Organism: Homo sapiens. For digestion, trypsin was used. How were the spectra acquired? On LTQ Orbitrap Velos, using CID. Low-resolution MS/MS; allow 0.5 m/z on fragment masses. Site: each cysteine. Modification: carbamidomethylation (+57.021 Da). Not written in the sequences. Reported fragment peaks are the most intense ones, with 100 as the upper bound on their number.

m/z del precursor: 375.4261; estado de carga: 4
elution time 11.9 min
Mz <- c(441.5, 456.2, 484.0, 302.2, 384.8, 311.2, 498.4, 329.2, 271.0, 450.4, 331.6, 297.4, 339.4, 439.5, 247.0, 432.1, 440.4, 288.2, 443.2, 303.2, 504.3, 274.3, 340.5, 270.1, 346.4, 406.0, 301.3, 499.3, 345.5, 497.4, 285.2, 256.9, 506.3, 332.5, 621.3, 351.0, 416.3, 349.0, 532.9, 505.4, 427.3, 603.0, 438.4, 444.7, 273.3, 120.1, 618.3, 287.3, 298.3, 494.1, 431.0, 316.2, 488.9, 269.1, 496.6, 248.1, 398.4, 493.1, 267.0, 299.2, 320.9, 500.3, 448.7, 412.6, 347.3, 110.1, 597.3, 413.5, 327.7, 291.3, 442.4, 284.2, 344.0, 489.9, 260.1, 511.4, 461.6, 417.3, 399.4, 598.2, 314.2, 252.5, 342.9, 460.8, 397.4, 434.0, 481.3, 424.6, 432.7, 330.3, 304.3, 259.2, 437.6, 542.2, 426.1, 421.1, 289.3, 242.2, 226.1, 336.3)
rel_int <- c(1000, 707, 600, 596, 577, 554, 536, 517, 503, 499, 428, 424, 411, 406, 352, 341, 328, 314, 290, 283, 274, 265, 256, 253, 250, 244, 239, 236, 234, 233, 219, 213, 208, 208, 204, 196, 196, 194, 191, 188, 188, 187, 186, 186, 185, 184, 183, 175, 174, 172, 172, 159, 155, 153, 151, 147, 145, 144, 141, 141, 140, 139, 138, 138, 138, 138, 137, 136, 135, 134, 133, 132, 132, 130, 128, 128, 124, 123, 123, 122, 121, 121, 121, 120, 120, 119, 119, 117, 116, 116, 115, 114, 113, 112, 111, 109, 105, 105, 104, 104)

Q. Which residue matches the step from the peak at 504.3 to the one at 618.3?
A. The difference is 114.0, which corresponds to asparagine (N), residue mass 114.0.

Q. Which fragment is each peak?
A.
288.2	y2
504.3	y4
618.3	y5
339.4	y8^3
484.0	b4
621.3	b5
311.2	b5^2
384.8	b6^2
441.5	b7^2
498.4	b8^2
450.4	b11^3
120.1	immonium F

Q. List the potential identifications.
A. HCADHFLNSEHK(+4) (0.99)

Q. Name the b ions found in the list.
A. b4, b5, b6, b7, b8 and b11.